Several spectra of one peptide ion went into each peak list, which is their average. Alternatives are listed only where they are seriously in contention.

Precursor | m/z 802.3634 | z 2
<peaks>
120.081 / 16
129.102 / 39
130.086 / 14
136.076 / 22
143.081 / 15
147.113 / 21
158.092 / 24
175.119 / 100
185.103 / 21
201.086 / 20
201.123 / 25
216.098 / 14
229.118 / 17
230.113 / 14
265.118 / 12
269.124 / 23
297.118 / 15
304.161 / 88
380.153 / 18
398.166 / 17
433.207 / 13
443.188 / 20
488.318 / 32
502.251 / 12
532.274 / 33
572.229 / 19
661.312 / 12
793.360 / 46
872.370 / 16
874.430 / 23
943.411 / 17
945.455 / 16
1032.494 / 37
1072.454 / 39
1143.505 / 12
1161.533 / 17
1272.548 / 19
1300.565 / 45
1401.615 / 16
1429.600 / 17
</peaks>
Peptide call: [Formyl]-REEESAAAAEVEER
Conf.: 0.99
PTMs: formylation on the N-terminus
Formula: C63H102N20O29
Theoretical neutral mass: 1602.7122 Da
Cleavages seen: 11 of 13
Assignments:
143.081  AA internal
158.092  y1-NH3
175.119  y1
185.103  b1
201.086  AE internal
201.123  EV-CO internal
229.118  EV internal
230.113  SAA internal
297.118  b2-NH3
304.161  y2
433.207  y3
443.188  b3
532.274  y4
572.229  b4
661.312  y5
793.360  prec-H2O++
872.370  b8
874.430  y8
943.411  b9
945.455  y9
1032.494  y10
1072.454  b10
1161.533  y11
1300.565  b12
1401.615  y13-H2O
1429.600  b13

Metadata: Sample source (organism): Escherichia coli. Spectra were acquired by HCD fragmentation.